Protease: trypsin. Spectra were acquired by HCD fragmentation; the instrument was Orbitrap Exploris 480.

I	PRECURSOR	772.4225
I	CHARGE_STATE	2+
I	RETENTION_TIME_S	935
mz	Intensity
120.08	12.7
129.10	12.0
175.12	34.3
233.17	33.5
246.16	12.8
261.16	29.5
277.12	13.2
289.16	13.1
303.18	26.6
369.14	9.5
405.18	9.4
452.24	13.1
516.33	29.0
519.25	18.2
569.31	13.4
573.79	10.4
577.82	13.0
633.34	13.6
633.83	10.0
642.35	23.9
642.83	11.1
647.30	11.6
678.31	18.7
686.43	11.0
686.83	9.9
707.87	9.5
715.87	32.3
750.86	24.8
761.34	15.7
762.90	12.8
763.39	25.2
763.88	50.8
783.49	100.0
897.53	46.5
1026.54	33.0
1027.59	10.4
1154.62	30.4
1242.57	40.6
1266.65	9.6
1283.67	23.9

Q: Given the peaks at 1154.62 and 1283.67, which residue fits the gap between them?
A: A difference of 129.05 is observed; it matches glutamate (E), residue mass 129.04.

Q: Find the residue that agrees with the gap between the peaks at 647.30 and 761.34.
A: Here the gap is 114.04, a match for asparagine (N) with its residue mass of 114.04.

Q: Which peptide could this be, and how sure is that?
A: IFEQENPGIKVNR - 0.99

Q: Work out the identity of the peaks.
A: 120.08 imm F, 175.12 y1+, 233.17 a2+, 261.16 b2+, 277.12 internal-FE, 289.16 y2+, 405.18 internal-FEQ, 516.33 y4+, 569.31 y10-NH3++, 577.82 y10++, 633.34 y11-H2O++, 633.83 y11-NH3++, 642.35 y11++, 647.30 b5+, 686.43 y6+, 715.87 y12++, 761.34 b6+, 783.49 y7+, 897.53 y8+, 1154.62 y10+, 1266.65 y11-NH3+, 1283.67 y11+

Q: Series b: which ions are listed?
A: b2, b5 and b6.

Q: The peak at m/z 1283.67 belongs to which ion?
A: m/z 1283.67: y11+, the last 11 residues (EQENPGIKVNR), charge 1+.